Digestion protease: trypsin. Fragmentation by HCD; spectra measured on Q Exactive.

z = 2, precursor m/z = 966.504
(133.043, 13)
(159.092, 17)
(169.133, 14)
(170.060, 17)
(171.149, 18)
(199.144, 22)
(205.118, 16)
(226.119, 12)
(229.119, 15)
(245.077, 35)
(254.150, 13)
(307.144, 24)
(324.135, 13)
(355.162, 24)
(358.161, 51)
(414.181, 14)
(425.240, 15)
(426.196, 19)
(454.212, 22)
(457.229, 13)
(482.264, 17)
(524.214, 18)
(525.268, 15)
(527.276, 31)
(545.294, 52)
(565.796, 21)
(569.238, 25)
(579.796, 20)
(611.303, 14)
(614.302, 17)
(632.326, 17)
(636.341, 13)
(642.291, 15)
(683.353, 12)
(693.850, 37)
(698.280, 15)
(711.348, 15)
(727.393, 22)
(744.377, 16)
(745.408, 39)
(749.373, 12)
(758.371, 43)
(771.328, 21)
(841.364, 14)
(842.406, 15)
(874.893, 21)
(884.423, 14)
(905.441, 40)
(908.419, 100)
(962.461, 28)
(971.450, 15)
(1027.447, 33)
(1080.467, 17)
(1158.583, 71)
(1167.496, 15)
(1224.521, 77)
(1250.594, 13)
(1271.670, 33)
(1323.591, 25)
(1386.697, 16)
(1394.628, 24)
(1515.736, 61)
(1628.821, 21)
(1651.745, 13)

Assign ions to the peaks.
  205.118 y(2) +VS
  545.294 b(5)
  632.326 b(6) +S
  745.408 b(7) +L
  905.441 b(8) +C(cam)
  962.461 b(9) +G
  1158.583 b(11) +PV
  579.796 b(11)^2+
  1271.670 b(12) +I
  636.341 b(12)^2+
  1386.697 b(13) +D
  693.850 b(13)^2+
  1515.736 b(14) +E
  758.371 b(14)^2+
  1628.821 b(15) +I
  727.393 b(7)-H2O
  749.373 b(14)-H2O^2+
  254.150 internal GPV
  358.161 internal IDE
  414.181 internal C(cam)GPV
  425.240 internal PVID
  457.229 internal VIDE
  133.043 Imm-C(cam)

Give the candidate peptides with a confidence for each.
KTDTVSLC(cam)GPVIDEIVVS
Match confidence: 0.99
Other possibilities: none

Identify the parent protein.
F17A17.37 protein (ATHA2-1, Q9SFB1, Arabidopsis thaliana), residues 345 to 362; the same sequence is also encoded elsewhere (other genes: 1).